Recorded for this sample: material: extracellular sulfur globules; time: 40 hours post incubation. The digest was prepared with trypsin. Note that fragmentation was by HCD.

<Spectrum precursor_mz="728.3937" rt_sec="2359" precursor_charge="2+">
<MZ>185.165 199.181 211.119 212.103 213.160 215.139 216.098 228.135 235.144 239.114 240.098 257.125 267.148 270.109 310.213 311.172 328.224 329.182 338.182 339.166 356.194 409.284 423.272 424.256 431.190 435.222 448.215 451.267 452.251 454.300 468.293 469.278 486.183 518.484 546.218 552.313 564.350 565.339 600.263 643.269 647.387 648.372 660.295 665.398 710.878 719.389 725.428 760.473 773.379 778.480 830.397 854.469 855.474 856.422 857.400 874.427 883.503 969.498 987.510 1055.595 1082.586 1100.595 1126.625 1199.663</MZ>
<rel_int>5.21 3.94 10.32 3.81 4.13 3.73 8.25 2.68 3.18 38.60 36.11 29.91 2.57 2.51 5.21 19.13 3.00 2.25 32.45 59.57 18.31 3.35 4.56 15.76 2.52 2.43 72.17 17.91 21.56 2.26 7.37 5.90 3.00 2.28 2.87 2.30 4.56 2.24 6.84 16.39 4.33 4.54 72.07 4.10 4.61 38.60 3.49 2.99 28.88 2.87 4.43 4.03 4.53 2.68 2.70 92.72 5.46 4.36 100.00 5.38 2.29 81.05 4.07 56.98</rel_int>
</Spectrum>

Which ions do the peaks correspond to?
  448.215 y4
  660.295 y6
  773.379 y7
  874.427 y8
  987.510 y9
  1100.595 y10
  1199.663 y11
  257.125 b2
  356.194 b3
  469.278 b4
  431.190 y4-NH3
  546.218 y5-NH3
  643.269 y6-NH3
  856.422 y8-H2O
  857.400 y8-NH3
  969.498 y9-H2O
  1082.586 y10-H2O
  239.114 b2-H2O
  240.098 b2-NH3
  338.182 b3-H2O
  339.166 b3-NH3
  451.267 b4-H2O
  452.251 b4-NH3
  564.350 b5-H2O
  565.339 b5-NH3
  665.398 b6-H2O
  778.480 b7-H2O
  719.389 parent-H2O^2
  185.165 int. VI-CO
  213.160 int. VI
  215.139 int. IT
  228.135 int. QV
  270.109 int. PDG
  310.213 int. IIT-H2O
  328.224 int. IIT
  454.300 int. QVII
  486.183 int. PDGSE

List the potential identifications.
QQVIITLPDGSER
ID confidence: confident, 99%
Likely also present: SQIASLEASVPPVR/2 at m/z 727.40, with b2 216.098, b3 329.182, y4 468.293, y7 725.428, y8 854.469